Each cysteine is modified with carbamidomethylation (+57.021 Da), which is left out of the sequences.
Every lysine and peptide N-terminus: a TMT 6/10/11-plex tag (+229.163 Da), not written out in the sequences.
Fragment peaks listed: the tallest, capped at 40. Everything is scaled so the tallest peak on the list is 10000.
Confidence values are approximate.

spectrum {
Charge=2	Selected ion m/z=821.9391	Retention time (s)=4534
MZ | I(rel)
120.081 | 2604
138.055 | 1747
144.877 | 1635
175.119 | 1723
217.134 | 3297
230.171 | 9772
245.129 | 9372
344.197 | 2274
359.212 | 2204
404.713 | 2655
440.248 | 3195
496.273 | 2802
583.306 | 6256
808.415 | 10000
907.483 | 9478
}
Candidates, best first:
1) EHSPAGVPFVQVF (confidence 85%)
Mods: only the fixed ones
Elemental formula: C75[13C]4H116N17[15N]O20
Mass error: -4.9 ppm
Bonds covered: 5 of 12
Source protein: Cadherin-17 precursor (cdh17, A0AB13A8W0)
Measured neutral mass: 1641.864 Da
Peptide ends: one end was not made by the enzyme
Residues whose order the peaks leave open: P4-G6, P8-F13
What each peak is: F immonium 120.08 | int(PF-28) 217.13 | intact tag 230.17 | int(PF) 245.13 | int(VPF) 344.20 | b1 359.21 | b6^2 404.71 | b2 496.27 | b3 583.31 | b6 808.42 | b7 907.48

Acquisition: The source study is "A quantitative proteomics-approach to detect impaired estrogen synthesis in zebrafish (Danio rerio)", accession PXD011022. Sample source (organism): Danio rerio. Zebrafish were exposed for 21 days to the aromatase inhibitor fadrozole at 0, 0.1, 1 and 10 µg/L in a fish short-term reproduction assay to link aromatase inhibition with reproductive effects. Liver and gonad proteomes of each sex were quantified by TMT-6plex, with the dose groups and replicates pooled into one multiplexed run per tissue. Sample conditions: material: testis; time: 21 days exposure. The proteins underwent trypsin digestion. Instrument: Q Exactive.